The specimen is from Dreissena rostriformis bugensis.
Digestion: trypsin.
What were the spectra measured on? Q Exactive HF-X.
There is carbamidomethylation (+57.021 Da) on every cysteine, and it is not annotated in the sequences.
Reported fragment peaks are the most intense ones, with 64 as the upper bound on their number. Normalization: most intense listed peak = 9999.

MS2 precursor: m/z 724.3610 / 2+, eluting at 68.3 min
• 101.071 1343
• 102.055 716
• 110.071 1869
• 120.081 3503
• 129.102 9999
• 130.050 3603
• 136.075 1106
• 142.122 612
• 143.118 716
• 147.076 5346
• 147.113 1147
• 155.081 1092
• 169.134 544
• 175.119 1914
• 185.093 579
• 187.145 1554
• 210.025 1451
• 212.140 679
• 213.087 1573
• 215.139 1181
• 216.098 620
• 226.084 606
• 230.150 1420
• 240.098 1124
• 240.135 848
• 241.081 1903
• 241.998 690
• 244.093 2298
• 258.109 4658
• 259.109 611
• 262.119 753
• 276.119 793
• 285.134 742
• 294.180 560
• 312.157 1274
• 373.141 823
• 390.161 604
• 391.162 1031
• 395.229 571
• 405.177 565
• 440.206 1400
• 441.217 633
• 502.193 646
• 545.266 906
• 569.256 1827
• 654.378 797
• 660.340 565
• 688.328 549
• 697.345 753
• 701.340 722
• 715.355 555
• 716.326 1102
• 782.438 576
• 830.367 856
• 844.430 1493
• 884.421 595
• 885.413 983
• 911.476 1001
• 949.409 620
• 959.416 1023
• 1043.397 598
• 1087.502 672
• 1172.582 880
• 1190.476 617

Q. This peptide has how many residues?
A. Residue count: 12.

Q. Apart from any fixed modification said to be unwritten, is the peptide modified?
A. No, none.

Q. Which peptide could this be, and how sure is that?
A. LTKPDVQEFNEQ
Certainty: confident

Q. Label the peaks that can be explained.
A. imm(Q) at 101.071, imm(E) at 102.055, imm(F) at 120.081, y1-17 at 130.050, y1 at 147.076, a2 at 187.145, b2 at 215.139, y2-18 at 258.109, y2 at 276.119, internal-PDV at 312.157, y3 at 390.161, internal-EFN at 391.162, internal-QEF at 405.177, internal-PDVQE at 569.256, b6 at 654.378, p-18^2 at 715.355, internal-PDVQEF at 716.326, b7 at 782.438, b8 at 911.476, b10 at 1172.582